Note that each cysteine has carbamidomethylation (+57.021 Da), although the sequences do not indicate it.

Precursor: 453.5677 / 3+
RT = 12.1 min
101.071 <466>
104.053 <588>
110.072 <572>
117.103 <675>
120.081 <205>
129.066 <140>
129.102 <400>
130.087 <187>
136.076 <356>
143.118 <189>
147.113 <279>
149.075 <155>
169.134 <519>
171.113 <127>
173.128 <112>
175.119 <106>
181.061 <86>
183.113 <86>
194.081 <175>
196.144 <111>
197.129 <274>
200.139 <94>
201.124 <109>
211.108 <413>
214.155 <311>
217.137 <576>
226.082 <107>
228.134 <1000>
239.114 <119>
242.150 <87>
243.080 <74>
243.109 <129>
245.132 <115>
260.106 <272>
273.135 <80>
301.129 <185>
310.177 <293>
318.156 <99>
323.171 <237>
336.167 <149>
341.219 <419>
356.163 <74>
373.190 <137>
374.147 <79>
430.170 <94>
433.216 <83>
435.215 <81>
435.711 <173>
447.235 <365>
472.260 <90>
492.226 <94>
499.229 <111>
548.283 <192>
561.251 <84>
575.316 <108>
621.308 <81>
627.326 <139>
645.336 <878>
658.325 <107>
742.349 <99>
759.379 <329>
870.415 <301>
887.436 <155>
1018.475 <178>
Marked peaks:
m/z 147.11: y1 +K
m/z 310.18: y2 +Y
m/z 447.24: y3 +H
m/z 548.28: y4 +T
m/z 645.34: y5 +P
m/z 323.17: y5(2+)
m/z 759.38: y6 +N
m/z 887.44: y7 +Q
m/z 1018.48: y8 +M
m/z 228.13: b2 +VQ
m/z 341.22: b3 +I
m/z 472.26: b4 +M
m/z 129.10: y1-18
m/z 130.09: y1-17
m/z 627.33: y5-18
m/z 742.35: y6-17
m/z 870.42: y7-17
m/z 435.22: y7-18(2+)
m/z 435.71: y7-17(2+)
m/z 621.31: y10-18(2+)
m/z 211.11: b2-17
m/z 200.14: a2
m/z 214.16: int. QI-28
m/z 217.14: int. IM-28
m/z 239.11: int. TH
m/z 242.15: int. QI
m/z 243.11: int. QN
m/z 245.13: int. IM
m/z 260.11: int. MQ
m/z 273.14: int. HY-28
m/z 301.13: int. HY
m/z 318.16: int. PTH-18
m/z 336.17: int. PTH
m/z 373.19: int. QIM
m/z 374.15: int. MQN
m/z 499.23: int. PTHY
m/z 101.07: immonium Q
m/z 104.05: immonium M
m/z 110.07: immonium H
m/z 136.08: immonium Y
Proposed peptides:
- VQIMQNPTHYK, 99%
Modifications: none; Calculated mass: 1357.6813 Da; Mass error: +0.0 ppm; Explained intensity: 74%; Cleavages seen: 9 of 10; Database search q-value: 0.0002; Taxon: Saccharomyces cerevisiae; Cleavage: one end was not made by the enzyme; Order taken from the database: V1-Q2

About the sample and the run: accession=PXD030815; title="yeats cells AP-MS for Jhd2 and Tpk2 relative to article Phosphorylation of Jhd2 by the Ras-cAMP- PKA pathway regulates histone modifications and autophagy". The material is from Saccharomyces cerevisiae. Digestion: trypsin. Instrument: Q Exactive HF (fragmentation by HCD).